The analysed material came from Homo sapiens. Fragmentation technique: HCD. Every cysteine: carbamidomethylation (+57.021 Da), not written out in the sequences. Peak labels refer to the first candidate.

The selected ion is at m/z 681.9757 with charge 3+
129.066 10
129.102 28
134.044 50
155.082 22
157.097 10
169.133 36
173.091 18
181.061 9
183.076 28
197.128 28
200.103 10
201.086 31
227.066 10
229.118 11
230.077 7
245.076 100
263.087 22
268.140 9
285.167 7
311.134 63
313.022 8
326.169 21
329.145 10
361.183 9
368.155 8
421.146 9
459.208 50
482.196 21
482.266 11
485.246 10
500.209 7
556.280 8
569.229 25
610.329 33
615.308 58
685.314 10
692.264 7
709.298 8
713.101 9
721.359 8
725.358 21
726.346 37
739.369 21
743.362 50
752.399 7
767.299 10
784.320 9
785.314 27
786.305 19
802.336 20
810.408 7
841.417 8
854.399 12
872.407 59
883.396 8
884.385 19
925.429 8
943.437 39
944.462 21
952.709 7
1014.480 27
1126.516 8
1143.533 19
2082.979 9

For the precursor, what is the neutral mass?
Subtract 1.00728 from the m/z and multiply the result by 3: 2042.905 Da.

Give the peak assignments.
m/z 134.044: y1 +D
m/z 263.087: y2 +E
m/z 459.208: y4 +PV
m/z 615.308: y5 +R
m/z 743.362: y6 +Q
m/z 872.407: y7 +E
m/z 943.437: y8 +A
m/z 1014.480: y9 +A
m/z 1143.533: y10 +E
m/z 201.086: b2 +EA
m/z 329.145: b3 +Q
m/z 500.209: b5 +GN
m/z 802.336: b9
m/z 245.076: y2-H2O
m/z 725.358: y6-H2O
m/z 726.346: y6-NH3
m/z 854.399: y7-H2O
m/z 925.429: y8-H2O
m/z 183.076: b2-H2O
m/z 311.134: b3-H2O
m/z 368.155: b4-H2O
m/z 482.196: b5-H2O
m/z 569.229: b6-H2O
m/z 784.320: b9-H2O
m/z 883.396: b10-H2O
m/z 173.091: a2
m/z 129.066: int AG
m/z 129.102: int GV-CO
m/z 157.097: int GV
m/z 169.133: int PV-CO
m/z 197.128: int PV
m/z 200.103: int AQ
m/z 229.118: int VE
m/z 285.167: int QR
m/z 326.169: int PVE
m/z 485.246: int AEQR

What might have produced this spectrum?
EAQGNSSAGVEAAEQRPVED
Confidence: 0.99
Lower-ranked matches: none in contention

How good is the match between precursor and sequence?
m/z calculated: 681.9786. Resulting error: -4.3 ppm.

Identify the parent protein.
Phostensin (PPP1R18, Q6NYC8), residues 302 to 321.

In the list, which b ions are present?
b2, b3, b5 and b9.